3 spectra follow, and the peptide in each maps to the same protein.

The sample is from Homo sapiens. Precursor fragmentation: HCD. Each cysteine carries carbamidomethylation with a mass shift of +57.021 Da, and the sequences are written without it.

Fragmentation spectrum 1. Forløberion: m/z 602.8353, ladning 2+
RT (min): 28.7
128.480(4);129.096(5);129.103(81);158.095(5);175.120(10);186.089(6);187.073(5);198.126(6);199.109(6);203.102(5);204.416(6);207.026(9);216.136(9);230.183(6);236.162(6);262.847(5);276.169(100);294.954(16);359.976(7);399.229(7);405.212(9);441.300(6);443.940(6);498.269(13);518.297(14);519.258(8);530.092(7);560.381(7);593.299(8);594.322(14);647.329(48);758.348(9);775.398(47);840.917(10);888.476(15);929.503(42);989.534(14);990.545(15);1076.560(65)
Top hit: KSTLQEIETR (prob. 99%)
Fragment annotation: 276.169 y2, 1076.560 y9, 775.398 y6, 929.503 b8, 888.476 y7, 990.545 y8 isotope, 518.297 y4, 594.322 precursor-17^2+, 989.534 y8, 175.120 y1, 216.136 b2, 405.212 y3, 198.126 b2-18, 199.109 b2-17, 158.095 y1-17

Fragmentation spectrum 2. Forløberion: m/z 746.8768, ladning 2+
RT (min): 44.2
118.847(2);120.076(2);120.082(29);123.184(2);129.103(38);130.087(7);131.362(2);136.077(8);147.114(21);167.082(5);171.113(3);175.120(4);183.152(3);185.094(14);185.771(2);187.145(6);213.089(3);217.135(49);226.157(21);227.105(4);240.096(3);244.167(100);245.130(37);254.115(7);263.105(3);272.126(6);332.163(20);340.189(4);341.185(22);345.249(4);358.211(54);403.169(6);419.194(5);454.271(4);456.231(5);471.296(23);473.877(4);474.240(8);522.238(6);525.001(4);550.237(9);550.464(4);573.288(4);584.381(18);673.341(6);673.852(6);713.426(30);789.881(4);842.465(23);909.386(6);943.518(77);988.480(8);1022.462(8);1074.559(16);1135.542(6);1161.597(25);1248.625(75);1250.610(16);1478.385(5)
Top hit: FPSSMTEEILNPK (prob. 99%)
Fragment annotation: 244.167 y2, 943.518 y8, 1248.625 y11, 358.211 y3, 217.135 a2, 129.103 y1-18, 245.130 b2, 713.426 y6, 120.082 imm. F, 1161.597 y10, 471.296 y4, 842.465 y7, 341.185 y3-17, 226.157 y2-18, 147.114 y1, 332.163 b3, 584.381 y5, 1074.559 y9, 185.094 int(PS), 550.237 b5, 1022.462 b9, 130.087 y1-17, 254.115 int(PSS-18), 673.341 y12^2+, 1135.542 b10, 403.169 int(PSSM), 272.126 int(PSS), 419.194 b4, 167.082 int(PS-18), 454.271 y4-17

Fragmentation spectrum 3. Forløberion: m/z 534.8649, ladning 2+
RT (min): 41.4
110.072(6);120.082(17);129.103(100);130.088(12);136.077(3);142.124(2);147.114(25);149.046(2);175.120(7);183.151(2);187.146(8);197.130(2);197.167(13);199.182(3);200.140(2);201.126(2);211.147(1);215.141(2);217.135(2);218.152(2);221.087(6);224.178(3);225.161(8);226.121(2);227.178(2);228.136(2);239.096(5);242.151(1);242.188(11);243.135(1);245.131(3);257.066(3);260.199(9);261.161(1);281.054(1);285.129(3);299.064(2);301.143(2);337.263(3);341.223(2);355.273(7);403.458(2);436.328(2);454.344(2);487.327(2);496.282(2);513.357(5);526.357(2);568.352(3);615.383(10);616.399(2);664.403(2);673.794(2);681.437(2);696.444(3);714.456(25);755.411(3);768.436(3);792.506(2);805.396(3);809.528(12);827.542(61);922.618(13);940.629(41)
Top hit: KLLVQNILK (prob. 99%)
Fragment annotation: 129.103 y1-18, 827.542 y7, 940.629 y8, 714.456 y6, 147.114 y1, 922.618 b8, 130.088 y1-17, 809.528 b7, 242.188 b2, 615.383 y5, 260.199 y2, 225.161 b2-17, 355.273 b3, 224.178 b2-18, 337.263 b3-18, 696.444 b6, 199.182 int(LL-28), 792.506 b7-17, 228.136 int(VQ), 487.327 y4, 454.344 b4, 526.357 precursor-17^2+, 227.178 int(LL), 341.223 int(LVQ), 436.328 b4-18, 200.140 int(VQ-28)

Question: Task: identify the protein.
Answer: Ephexin-1 (NGEF, Q8N5V2).

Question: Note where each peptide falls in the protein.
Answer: KSTLQEIETR (185-194), KLLVQNILK (420-428), FPSSMTEEILNPK (663-675).

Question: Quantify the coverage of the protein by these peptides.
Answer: The protein has 710 residues and they cover 32 of them (5%).